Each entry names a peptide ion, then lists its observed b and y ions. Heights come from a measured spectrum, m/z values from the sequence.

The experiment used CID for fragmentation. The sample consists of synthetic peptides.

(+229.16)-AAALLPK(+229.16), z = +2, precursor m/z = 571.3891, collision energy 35
301.207 13 b1
372.244 16 b2
376.276 21 y1
443.282 31 b3
473.328 100 y2
556.366 51 b4
586.413 21 y3
669.450 66 b5
699.497 15 y4
766.502 3 b6
770.534 15 y5
841.571 13 y6

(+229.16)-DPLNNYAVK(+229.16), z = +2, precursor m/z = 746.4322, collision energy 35
345.197 56 b1
376.276 30 y1
442.250 2 b2
475.344 17 y2
546.381 21 y3
555.334 7 b3
574.337 6 y8++
669.377 13 b4
709.445 13 y4
783.420 11 b5
823.488 13 y5
937.530 16 y6
946.483 13 b6
1017.520 19 b7
1050.615 3 y7
1116.589 26 b8
1147.667 100 y8

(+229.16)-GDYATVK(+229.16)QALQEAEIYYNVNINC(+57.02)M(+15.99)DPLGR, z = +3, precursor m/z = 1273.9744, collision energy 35
402.219 14 b2
442.277 55 y4
557.304 5 y5
565.282 5 b3
597.350 5 b7++
636.319 9 b4
661.379 9 b8++
704.340 5 y6
737.367 5 b5
753.440 14 b10++
817.469 23 b11++
836.435 9 b6
864.370 18 y7
872.893 5 y14++
881.991 41 b12++
917.509 32 b13++
978.413 18 y8
982.030 55 b14++
993.956 5 y16++
1029.475 14 y17++
1038.573 100 b15++
1091.497 9 y9
1093.996 14 y18++
1120.104 23 b16++
1158.025 14 y19++
1193.693 18 b7
1201.636 64 b17++
1205.540 23 y10
1214.567 23 y20++
1250.086 18 y21++
1258.657 23 b18++
1304.609 14 y11
1308.192 14 b19++
1321.752 9 b8
1365.213 27 b20++
1392.789 9 b9
1418.651 18 y12
1421.755 59 b21++
1478.776 18 b22++
1492.744 9 y23++
1505.873 9 b10
1558.792 9 b23++
1581.715 18 y13
1592.802 5 y25++
1632.309 5 b24++
1633.931 18 b11
1738.349 5 b26++
1744.778 14 y14
1762.974 5 b12
1834.011 32 b13
1857.862 5 y15
1963.054 5 b14

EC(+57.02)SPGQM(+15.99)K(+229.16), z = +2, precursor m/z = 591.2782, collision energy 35
354.699 2 y4++
376.276 24 y1
377.113 10 b3
403.226 100 y5++
446.742 30 y6++
474.165 3 b4
523.311 20 y2
526.757 6 y7++
531.187 10 b5
651.370 2 y3
659.245 2 b6
708.391 2 y4
805.444 18 y5
806.281 9 b7
892.476 5 y6

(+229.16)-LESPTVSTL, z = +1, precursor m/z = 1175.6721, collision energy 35
343.254 5 b1
472.297 38 b2
559.329 51 b3
617.350 7 y6
656.382 2 b4
704.383 3 y7
757.429 47 b5
856.498 100 b6
943.530 58 b7
1044.578 35 b8

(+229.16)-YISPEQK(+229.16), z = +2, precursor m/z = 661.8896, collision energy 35
365.718 22 y4++
376.276 20 y1
393.234 67 b1
504.334 34 y2
506.318 57 b2
593.350 63 b3
633.377 14 y3
690.402 2 b4
730.430 89 y4
817.462 100 y5
819.445 33 b5
930.546 60 y6
947.504 12 b6

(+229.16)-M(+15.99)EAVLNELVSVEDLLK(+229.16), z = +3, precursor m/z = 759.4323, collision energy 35
359.239 3 y4++
376.276 100 y1
377.206 15 b1
489.360 53 y2
577.285 3 b3
602.444 8 y3
676.354 7 b4
687.408 3 y10++
717.471 17 y4
744.430 7 y11++
789.438 3 b5
846.513 22 y5
886.024 3 y14++
945.582 5 y6
950.546 2 y15++
1032.614 12 y7
1145.607 5 b8
1244.766 25 y9
1331.708 2 b10
1430.776 2 b11

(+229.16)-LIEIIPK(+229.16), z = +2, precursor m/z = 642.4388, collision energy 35
343.254 21 b1
456.338 16 b2
473.328 2 y2
585.381 32 b3
586.413 100 y3
698.465 21 b4
699.497 41 y4
811.549 3 b5
828.539 10 y5
941.623 9 y6

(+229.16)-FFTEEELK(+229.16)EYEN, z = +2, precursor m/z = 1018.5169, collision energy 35
377.239 16 b1
524.307 14 b2
554.209 2 y4
625.355 12 b3
641.822 7 y8++
706.343 4 y9++
741.916 62 b8++
754.397 32 b4
806.437 99 b9++
830.401 11 y11++
883.440 68 b5
887.969 50 b10++
911.467 17 y5
952.490 100 b11++
1012.482 1 b6
1024.551 5 y6
1125.567 17 b7
1153.594 11 y7
1282.636 13 y8
1411.679 9 y9
1482.824 2 b8
1512.727 9 y10
1611.867 2 b9
1659.795 10 y11

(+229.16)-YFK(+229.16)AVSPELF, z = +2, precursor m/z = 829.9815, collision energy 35
279.170 1 y2
393.234 5 b1
505.266 11 y4
534.336 41 b5++
540.302 3 b2
577.852 40 b6++
592.298 6 y5
626.379 3 b7++
691.366 100 y6
747.442 93 b9++
762.403 2 y7
897.560 7 b3
968.597 12 b4
1067.665 28 b5
1119.661 4 y8
1154.697 37 b6
1266.729 6 y9
1380.793 2 b8

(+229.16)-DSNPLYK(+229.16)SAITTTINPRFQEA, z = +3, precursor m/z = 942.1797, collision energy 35
345.197 18 b1
431.214 1 y7++
432.229 8 b2
494.225 1 y4
538.280 1 y9++
546.272 38 b3
588.804 1 y10++
638.869 41 b7++
639.328 21 y11++
643.325 12 b4
650.326 4 y5
682.385 46 b8++
695.870 5 y12++
717.903 100 b9++
731.388 8 y13++
747.378 52 y6
756.409 26 b5
774.445 82 b10++
774.904 64 y14++
824.969 38 b11++
861.421 48 y7
875.493 28 b12++
919.472 28 b6
926.017 11 b13++
953.533 14 y15++
974.505 37 y8
982.559 17 b14++
1035.065 27 y16++
1039.580 86 b15++
1075.553 35 y9
1088.107 7 b16++
1091.607 9 y17++
1140.134 76 y18++
1166.157 3 b17++
1176.601 43 y10
1197.155 18 y19++
1239.692 3 b18++
1240.671 57 y20++
1276.730 7 b7
1277.648 89 y11
1303.721 7 b19++
1363.762 1 b8
1390.733 45 y12
1434.799 2 b9
1461.770 16 y13
1547.883 3 b10
1548.802 27 y14
1749.979 1 b12
1906.060 1 y15

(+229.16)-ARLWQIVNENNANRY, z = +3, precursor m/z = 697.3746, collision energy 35
229.158 3 b2++
301.207 1 b1
338.182 1 y2
378.740 5 b4++
440.699 3 y7++
442.769 35 b5++
452.225 4 y3
457.308 2 b2
497.720 1 y8++
499.311 39 b6++
523.262 7 y4
547.255 4 y9++
548.845 22 b7++
570.393 3 b3
603.797 2 y10++
605.867 19 b8++
637.305 100 y5
667.826 2 y11++
670.388 33 b9++
727.409 20 b10++
751.348 23 y6
756.472 4 b4
784.431 25 b11++
819.949 16 b12++
876.971 19 b13++
880.391 11 y7
884.530 11 b5
895.458 2 y14++
994.434 31 y8
997.614 9 b6
1093.502 13 y9
1096.683 6 b7
1206.586 5 y10
1210.726 2 b8

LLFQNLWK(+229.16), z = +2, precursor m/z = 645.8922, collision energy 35
227.175 3 b2
374.244 2 b3
376.276 48 y1
459.274 5 y5++
502.302 4 b4
532.808 39 y6++
562.355 100 y2
589.350 4 y7++
616.345 9 b5
675.439 20 y3
729.429 26 b6
789.482 20 y4
915.509 14 b7
917.541 9 y5
1064.609 3 y6